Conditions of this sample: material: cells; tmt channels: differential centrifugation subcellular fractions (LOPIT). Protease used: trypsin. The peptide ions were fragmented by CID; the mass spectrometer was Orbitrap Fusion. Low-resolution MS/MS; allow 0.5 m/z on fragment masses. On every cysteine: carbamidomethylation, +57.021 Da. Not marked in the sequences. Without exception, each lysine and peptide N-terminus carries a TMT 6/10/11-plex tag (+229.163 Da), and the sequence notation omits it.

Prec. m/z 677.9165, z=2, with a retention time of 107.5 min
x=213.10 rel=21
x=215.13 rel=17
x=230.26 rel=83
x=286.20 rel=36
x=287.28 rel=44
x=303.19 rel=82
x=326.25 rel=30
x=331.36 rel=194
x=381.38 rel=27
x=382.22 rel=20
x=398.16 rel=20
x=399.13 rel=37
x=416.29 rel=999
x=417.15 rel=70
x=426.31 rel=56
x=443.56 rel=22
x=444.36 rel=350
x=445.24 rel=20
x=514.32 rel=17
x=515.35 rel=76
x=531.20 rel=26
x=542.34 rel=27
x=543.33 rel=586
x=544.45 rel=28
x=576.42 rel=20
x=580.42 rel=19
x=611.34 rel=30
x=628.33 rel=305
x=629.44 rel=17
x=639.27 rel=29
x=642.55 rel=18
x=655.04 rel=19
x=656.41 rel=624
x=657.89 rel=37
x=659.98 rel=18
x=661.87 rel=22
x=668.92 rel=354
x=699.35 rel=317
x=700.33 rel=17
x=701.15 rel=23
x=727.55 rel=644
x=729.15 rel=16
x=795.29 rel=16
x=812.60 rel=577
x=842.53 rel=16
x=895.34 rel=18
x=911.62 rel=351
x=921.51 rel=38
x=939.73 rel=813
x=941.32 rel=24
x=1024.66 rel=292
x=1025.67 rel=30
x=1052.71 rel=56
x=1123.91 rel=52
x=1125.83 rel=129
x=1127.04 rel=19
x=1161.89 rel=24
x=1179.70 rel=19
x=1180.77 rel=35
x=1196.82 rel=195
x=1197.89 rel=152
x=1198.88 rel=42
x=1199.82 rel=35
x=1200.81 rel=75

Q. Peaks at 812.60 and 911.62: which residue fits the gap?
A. The step is 99.02; valine (V) has residue mass 99.07 and matches it.

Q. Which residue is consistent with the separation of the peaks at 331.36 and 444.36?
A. Here the gap is 113.00, a match for leucine or isoleucine (L/I) with its residue mass of 113.08.

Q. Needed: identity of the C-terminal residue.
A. Arginine (R).

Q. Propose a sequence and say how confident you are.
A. TLVIAPDLAGR - secure

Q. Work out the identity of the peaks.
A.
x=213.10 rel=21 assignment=?
x=215.13 rel=17 assignment=?
x=230.26 rel=83 assignment=?
x=286.20 rel=36 assignment=y3-NH3+
x=287.28 rel=44 assignment=?
x=303.19 rel=82 assignment=y3+ or a1+
x=326.25 rel=30 assignment=?
x=331.36 rel=194 assignment=b1+
x=381.38 rel=27 assignment=?
x=382.22 rel=20 assignment=?
x=398.16 rel=20 assignment=?
x=399.13 rel=37 assignment=?
x=416.29 rel=999 assignment=y4+ or a2+
x=417.15 rel=70 assignment=?
x=426.31 rel=56 assignment=b2-H2O+
x=443.56 rel=22 assignment=?
x=444.36 rel=350 assignment=b2+
x=445.24 rel=20 assignment=b2+ isotope
x=514.32 rel=17 assignment=?
x=515.35 rel=76 assignment=a3+
x=531.20 rel=26 assignment=y5+
x=542.34 rel=27 assignment=?
x=543.33 rel=586 assignment=b3+
x=544.45 rel=28 assignment=b3+ isotope
x=576.42 rel=20 assignment=?
x=580.42 rel=19 assignment=?
x=611.34 rel=30 assignment=y6-NH3+
x=628.33 rel=305 assignment=y6+
x=629.44 rel=17 assignment=y6+ isotope
x=639.27 rel=29 assignment=?
x=642.55 rel=18 assignment=?
x=655.04 rel=19 assignment=?
x=656.41 rel=624 assignment=b4+
x=657.89 rel=37 assignment=?
x=659.98 rel=18 assignment=?
x=661.87 rel=22 assignment=?
x=668.92 rel=354 assignment=parent-H2O++
x=699.35 rel=317 assignment=y7+
x=700.33 rel=17 assignment=y7+ isotope
x=701.15 rel=23 assignment=?
x=727.55 rel=644 assignment=b5+
x=729.15 rel=16 assignment=?
x=795.29 rel=16 assignment=?
x=812.60 rel=577 assignment=y8+
x=842.53 rel=16 assignment=?
x=895.34 rel=18 assignment=?
x=911.62 rel=351 assignment=y9+
x=921.51 rel=38 assignment=b7-H2O+
x=939.73 rel=813 assignment=b7+
x=941.32 rel=24 assignment=?
x=1024.66 rel=292 assignment=y10+
x=1025.67 rel=30 assignment=y10+ isotope
x=1052.71 rel=56 assignment=b8+
x=1123.91 rel=52 assignment=b9+
x=1125.83 rel=129 assignment=?
x=1127.04 rel=19 assignment=?
x=1161.89 rel=24 assignment=?
x=1179.70 rel=19 assignment=?
x=1180.77 rel=35 assignment=b10+
x=1196.82 rel=195 assignment=?
x=1197.89 rel=152 assignment=?
x=1198.88 rel=42 assignment=?
x=1199.82 rel=35 assignment=?
x=1200.81 rel=75 assignment=?

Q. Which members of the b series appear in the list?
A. b1, b2, b3, b4, b5, b7, b8, b9 and b10.

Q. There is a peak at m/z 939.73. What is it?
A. The ion at m/z 939.73 is b7+, corresponding to the first 7 residues (TLVIAPD), charge 1+.

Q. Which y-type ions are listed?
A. y5, y6, y7, y8, y9 and y10.

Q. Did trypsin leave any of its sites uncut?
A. No missed cleavages.